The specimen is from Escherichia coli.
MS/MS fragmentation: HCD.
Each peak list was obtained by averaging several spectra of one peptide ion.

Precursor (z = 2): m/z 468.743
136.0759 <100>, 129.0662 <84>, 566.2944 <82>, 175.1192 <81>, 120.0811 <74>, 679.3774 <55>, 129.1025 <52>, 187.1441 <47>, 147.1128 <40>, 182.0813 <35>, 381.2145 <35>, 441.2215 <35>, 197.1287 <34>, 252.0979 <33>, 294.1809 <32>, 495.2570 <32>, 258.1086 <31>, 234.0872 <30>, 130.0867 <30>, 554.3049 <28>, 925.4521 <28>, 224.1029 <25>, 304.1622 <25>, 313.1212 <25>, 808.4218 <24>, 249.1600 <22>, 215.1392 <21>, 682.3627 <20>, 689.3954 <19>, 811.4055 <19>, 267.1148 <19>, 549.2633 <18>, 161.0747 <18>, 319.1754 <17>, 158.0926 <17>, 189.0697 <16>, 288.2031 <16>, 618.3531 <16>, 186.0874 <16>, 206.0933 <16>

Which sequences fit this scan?
GAELANSFK (99%)

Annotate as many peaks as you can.
  120.0811 immonium F
  129.0662 b2
  129.1025 y1-H2O
  130.0867 y1-NH3
  147.1128 y1
  258.1086 b3
  294.1809 y2
  381.2145 y3
  495.2570 y4
  549.2633 y5-NH3
  566.2944 y5
  679.3774 y6
  808.4218 y7

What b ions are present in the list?
b2 and b3.